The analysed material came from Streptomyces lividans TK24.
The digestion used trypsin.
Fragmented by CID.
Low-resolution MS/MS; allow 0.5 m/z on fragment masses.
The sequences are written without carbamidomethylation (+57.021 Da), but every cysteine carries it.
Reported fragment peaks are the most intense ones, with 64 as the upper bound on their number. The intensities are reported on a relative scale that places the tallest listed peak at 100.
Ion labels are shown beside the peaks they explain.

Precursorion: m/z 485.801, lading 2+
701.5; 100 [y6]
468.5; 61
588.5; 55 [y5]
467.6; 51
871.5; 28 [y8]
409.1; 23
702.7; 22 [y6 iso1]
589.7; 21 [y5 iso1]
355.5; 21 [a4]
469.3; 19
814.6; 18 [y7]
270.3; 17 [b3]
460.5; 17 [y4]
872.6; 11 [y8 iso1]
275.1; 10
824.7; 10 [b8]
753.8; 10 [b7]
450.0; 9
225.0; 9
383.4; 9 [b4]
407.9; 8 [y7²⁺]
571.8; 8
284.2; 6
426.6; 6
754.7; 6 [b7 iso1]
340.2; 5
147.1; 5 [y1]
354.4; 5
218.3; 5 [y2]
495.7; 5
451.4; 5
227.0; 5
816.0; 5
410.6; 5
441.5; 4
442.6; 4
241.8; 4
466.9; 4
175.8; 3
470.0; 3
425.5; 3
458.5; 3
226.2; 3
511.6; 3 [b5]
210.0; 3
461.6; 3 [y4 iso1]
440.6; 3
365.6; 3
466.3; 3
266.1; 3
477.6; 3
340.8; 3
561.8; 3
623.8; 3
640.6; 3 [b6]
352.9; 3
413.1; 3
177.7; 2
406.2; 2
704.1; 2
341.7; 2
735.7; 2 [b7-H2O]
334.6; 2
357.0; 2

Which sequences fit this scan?
VGILQEIAK
Confidence: confident

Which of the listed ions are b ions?
b3, b4, b5, b6, b7 and b8.

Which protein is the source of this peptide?
Co-chaperone DjlA N-terminal domain-containing protein (SLIV_19470, A0ABM5R3J5), residues 94 to 102.

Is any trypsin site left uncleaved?
No missed cleavages.